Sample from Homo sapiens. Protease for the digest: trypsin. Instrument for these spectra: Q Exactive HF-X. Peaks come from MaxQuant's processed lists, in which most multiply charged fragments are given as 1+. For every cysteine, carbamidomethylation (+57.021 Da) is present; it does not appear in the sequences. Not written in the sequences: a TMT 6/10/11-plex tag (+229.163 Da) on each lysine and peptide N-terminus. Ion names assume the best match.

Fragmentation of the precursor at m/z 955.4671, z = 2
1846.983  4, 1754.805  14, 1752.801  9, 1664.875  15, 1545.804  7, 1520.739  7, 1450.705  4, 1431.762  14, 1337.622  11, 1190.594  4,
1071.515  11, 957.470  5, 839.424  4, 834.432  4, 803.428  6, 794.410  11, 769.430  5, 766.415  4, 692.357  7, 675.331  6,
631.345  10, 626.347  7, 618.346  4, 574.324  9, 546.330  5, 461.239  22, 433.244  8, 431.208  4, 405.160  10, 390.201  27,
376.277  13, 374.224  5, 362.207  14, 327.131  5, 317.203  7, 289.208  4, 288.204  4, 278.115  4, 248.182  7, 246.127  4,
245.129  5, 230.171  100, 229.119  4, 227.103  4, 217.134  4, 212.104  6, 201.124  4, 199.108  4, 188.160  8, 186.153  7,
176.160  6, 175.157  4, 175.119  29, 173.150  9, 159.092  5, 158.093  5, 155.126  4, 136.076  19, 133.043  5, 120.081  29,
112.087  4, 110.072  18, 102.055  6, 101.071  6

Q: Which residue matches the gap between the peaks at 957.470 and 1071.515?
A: The gap is 114.045, which matches asparagine (N), residue mass 114.043.

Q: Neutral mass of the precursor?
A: The value is 1908.920 Da, the product of (m/z − 1.00728) and 2.

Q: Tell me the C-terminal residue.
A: R (arginine).

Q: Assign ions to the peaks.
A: y1 175.119 | y2 288.204 | y5 692.357 | y6 839.424 | y12 1520.739 | b1 390.201 | b2 461.239 | b3 574.324 | b4 631.345 | b5 794.410 | b6 957.470 | b7 1071.515 | y1-NH3 158.093 | y3-NH3 431.208 | y5-NH3 675.331 | a1 362.207 | a2 433.244 | a3 546.330 | a5 766.415 | internal-PFC 405.160 | immonium R-NH3 112.087 | immonium F 120.081 | immonium C(cam) 133.043 | immonium Y 136.076 | cleaved tag 230.171

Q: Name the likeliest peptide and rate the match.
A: CAIGYYNFPFCLR - 99%

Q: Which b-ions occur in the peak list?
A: b1, b2, b3, b4, b5, b6 and b7.

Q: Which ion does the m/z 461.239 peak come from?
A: m/z 461.239 represents b2, namely the first 2 residues (CA), charge 1+.